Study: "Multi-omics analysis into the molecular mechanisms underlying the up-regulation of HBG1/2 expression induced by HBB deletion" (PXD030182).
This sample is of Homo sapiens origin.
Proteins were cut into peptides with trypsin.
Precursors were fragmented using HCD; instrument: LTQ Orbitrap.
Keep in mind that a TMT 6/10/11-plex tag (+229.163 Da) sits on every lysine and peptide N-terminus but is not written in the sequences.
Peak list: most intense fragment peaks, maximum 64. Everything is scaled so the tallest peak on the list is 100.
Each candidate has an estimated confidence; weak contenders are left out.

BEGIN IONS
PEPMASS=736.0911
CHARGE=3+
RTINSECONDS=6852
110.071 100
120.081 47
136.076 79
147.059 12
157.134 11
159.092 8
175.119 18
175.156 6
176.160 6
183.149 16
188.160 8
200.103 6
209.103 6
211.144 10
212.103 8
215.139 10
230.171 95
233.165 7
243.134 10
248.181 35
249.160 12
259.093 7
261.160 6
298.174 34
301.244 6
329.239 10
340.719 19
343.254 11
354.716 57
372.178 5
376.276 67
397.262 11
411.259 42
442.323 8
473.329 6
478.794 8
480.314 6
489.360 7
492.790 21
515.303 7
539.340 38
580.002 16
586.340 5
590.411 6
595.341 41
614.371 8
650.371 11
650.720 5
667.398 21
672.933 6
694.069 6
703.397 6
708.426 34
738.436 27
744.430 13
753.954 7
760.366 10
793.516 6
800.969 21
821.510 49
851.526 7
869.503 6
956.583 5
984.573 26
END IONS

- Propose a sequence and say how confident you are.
  LHDLLYIEEIAQYK
Posterior probability: 99%

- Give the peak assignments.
  110.071 [imm H]; 136.076 [imm Y]; 200.103 [internal-AQ]; 215.139 [internal-IE-CO]; 230.171 [intact tag]; 243.134 [internal-IE]; 259.093 [internal-EE]; 298.174 [b3++]; 343.254 [b1]; 354.716 [b4++]; 372.178 [internal-IEE]; 376.276 [y1]; 411.259 [b5++]; 480.314 [b2]; 492.790 [b6++]; 539.340 [y2]; 595.341 [b3]; 650.371 [y3-NH3]; 667.398 [y3]; 708.426 [b4]; 738.436 [y4]; 793.516 [a5]; 821.510 [b5]; 851.526 [y5]; 956.583 [a6]; 984.573 [b6]

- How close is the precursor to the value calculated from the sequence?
  Calculated m/z 736.0890 implies an error of +2.9 ppm.

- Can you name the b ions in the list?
  b1, b2, b3, b4, b5 and b6.